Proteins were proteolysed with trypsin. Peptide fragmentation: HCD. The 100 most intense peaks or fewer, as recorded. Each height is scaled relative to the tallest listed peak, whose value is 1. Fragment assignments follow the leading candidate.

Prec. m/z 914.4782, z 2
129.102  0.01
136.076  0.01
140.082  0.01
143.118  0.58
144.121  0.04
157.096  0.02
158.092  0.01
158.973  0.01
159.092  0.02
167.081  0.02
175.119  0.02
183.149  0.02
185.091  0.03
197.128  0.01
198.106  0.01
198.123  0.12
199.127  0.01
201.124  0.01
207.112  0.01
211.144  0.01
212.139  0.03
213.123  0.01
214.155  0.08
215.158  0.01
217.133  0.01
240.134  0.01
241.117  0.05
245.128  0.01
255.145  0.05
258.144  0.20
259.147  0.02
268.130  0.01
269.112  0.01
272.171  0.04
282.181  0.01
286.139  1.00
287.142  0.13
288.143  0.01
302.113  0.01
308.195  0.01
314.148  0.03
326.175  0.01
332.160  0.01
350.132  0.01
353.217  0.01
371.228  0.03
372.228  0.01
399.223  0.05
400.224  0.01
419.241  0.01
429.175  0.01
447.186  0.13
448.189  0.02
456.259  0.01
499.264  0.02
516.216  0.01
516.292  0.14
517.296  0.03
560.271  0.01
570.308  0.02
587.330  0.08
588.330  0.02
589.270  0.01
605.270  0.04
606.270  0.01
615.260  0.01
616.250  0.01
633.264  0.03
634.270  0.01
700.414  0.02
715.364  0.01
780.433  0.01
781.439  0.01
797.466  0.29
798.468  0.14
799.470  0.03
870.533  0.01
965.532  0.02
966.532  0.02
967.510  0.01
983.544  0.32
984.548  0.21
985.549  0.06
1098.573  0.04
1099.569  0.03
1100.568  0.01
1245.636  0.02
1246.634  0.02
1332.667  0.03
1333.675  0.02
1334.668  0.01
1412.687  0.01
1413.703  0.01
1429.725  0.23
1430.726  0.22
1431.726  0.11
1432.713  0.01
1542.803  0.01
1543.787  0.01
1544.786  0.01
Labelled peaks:
143.118: a1
144.121: a1 iso1
157.096: internal PS-CO
158.092: y1-NH3
159.092: W immonium
167.081: internal PS-H2O
175.119: y1
183.149: internal IP-CO
185.091: internal PS
211.144: internal IP
217.133: internal PF-CO
245.128: internal PF
255.145: y2-NH3
258.144: a2
259.147: a2 iso1
268.130: b2-H2O
272.171: y2
282.181: internal PIA
286.139: b2
287.142: b2 iso1
288.143: b2 iso2
302.113: internal DW
314.148: internal PSF-H2O
332.160: internal PSF
350.132: internal SFD
371.228: a3
372.228: a3 iso1
399.223: b3
400.224: b3 iso1
419.241: y3
447.186: internal PSFD
448.189: internal PSFD iso1
499.264: y4-NH3
516.292: y4
517.296: y4 iso1
570.308: y5-NH3
587.330: y5
588.330: y5 iso1
633.264: internal PSFDW
634.270: internal PSFDW iso1
700.414: y6
715.364: y12²⁺
780.433: y7-NH3
781.439: y7-NH3 iso1
797.466: y7
798.468: y7 iso1
799.470: y7 iso2
983.544: y8
984.548: y8 iso1
985.549: y8 iso2
1098.573: y9
1099.569: y9 iso1
1100.568: y9 iso2
1245.636: y10
1246.634: y10 iso1
1332.667: y11
1333.675: y11 iso1
1334.668: y11 iso2
1412.687: y12-NH3
1429.725: y12
1430.726: y12 iso1
1431.726: y12 iso2
1542.803: y13
First choice: [+57.0215]-IDIPSFDWPIAPFPR
Estimated confidence: 0.75
Next best: none
Neutral mass: 1826.942 Da